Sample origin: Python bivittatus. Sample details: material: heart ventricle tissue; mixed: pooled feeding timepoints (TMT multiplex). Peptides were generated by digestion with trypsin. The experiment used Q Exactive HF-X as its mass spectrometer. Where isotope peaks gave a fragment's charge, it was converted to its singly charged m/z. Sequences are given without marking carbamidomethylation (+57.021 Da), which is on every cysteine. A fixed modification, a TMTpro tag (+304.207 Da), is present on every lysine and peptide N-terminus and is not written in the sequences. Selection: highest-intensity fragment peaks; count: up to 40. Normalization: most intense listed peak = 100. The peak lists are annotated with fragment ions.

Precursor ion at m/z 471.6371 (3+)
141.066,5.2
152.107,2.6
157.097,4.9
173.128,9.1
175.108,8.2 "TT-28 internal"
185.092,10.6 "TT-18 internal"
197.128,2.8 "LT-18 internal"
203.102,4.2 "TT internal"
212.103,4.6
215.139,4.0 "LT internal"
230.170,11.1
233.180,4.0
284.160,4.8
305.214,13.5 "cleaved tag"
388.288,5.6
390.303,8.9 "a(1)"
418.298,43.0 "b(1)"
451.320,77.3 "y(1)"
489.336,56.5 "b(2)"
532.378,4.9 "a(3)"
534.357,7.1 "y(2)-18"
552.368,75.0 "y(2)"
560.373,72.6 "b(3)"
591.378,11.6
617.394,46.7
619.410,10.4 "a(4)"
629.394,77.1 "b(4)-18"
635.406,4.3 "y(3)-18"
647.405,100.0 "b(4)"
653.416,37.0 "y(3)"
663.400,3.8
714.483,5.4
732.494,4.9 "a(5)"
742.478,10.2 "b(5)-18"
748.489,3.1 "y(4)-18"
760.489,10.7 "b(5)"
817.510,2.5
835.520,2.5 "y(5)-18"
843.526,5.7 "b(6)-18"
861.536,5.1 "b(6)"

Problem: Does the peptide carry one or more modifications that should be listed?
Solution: None to report.

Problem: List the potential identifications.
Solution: LAASLTTK
P(correct): 99%

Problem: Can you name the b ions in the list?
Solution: b1, b2, b3, b4, b5 and b6.

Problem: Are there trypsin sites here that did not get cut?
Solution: No, none.

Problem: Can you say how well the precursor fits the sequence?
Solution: Error -0.1 ppm vs. calculated m/z 471.6371.